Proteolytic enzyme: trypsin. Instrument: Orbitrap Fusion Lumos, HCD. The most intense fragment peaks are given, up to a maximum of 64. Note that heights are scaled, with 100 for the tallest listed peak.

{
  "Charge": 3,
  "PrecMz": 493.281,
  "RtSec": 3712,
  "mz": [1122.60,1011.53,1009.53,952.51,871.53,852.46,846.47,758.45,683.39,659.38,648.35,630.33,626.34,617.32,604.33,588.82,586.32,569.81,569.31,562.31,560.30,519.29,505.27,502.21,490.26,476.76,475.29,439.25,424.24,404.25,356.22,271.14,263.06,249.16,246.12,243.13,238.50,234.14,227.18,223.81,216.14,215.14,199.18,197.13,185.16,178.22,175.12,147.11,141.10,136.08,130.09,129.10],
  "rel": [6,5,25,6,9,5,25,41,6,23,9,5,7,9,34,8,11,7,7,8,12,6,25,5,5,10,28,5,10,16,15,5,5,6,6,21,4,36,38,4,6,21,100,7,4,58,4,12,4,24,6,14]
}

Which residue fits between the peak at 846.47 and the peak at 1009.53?
The residue matching the gap of 163.06 is tyrosine (Y), residue mass 163.06.

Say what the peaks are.
mz,ion
147.11,y1
234.14,y2
404.25,y4
475.29,y5
604.33,y6
846.47,y7
1009.53,y8
505.27,y8++
1122.60,y9
626.34,y10++
227.18,b2
356.22,b3
129.10,y1-H2O
130.09,y1-NH3
216.14,y2-H2O
586.32,y6-H2O
617.32,y10-H2O++
199.18,a2
215.14,int(IE-CO)
243.13,int(IE)
519.29,int(IELY)
136.08,imm(Y)

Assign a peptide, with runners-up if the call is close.
LIELYK(gg)EAGISK
Match probability: 99%
Could also be: none in contention

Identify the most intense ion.
Peak m/z 199.18 -> a2: the first 2 residues (LI), charge 1+, minus CO.

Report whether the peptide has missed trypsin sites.
None.